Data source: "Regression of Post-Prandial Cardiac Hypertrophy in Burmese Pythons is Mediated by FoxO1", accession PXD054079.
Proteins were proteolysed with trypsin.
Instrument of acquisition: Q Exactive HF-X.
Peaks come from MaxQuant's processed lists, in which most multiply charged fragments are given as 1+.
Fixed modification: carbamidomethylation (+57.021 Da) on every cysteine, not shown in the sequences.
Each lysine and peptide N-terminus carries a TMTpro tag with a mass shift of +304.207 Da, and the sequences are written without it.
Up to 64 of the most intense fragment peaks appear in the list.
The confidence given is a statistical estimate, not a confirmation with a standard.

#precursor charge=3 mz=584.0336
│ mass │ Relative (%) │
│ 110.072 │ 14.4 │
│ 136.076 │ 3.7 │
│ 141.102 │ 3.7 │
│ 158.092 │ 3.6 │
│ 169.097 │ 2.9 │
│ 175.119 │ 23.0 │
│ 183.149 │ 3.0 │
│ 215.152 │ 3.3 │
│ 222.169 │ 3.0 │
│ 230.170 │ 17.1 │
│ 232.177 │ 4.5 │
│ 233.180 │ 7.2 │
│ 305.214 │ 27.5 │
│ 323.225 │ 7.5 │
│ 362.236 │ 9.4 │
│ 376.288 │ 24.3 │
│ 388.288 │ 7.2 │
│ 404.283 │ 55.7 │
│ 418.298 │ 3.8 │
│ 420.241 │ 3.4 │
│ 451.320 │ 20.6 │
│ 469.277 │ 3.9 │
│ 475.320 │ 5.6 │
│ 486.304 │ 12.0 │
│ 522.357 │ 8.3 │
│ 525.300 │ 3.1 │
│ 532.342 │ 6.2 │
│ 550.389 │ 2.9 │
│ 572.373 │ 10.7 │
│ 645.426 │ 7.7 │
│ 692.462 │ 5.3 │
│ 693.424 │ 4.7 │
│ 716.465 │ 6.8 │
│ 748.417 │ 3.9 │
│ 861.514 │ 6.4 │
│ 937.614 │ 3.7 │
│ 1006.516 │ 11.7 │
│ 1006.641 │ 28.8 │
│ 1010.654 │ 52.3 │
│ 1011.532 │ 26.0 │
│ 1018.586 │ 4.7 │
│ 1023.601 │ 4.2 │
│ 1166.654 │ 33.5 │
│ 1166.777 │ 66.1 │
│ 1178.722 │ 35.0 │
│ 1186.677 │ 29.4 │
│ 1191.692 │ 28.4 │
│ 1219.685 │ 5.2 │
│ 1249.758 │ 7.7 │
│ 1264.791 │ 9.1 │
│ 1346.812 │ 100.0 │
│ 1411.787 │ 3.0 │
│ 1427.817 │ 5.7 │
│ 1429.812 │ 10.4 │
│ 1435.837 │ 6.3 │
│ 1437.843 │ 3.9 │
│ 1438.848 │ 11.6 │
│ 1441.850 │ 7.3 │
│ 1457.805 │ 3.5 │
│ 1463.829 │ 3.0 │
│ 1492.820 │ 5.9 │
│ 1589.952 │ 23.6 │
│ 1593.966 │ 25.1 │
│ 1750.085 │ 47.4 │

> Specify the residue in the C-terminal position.
Arginine [R].

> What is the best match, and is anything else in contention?
VPAPYKPITR
Conf.: firm

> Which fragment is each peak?
175.119 = y1, 486.304 = y4, 1178.722 = y7, 1249.758 = y8, 1346.812 = y9, 404.283 = b1, 572.373 = b3, 1264.791 = b6, 158.092 = y1-NH3, 469.277 = y4-NH3, 376.288 = a1, 1750.085 = p, 693.424 = int(PYK), 861.514 = int(PAPYK), 136.076 = Y immonium, 305.214 = cleaved tag

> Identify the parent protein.
Large ribosomal subunit protein uL16m (LOC103048832, A0A9F2RFY8), residues 33 to 42 (other genes whose proteins hold it: 1).

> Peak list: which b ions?
b1, b3 and b6.

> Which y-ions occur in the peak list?
y1, y4, y7, y8 and y9.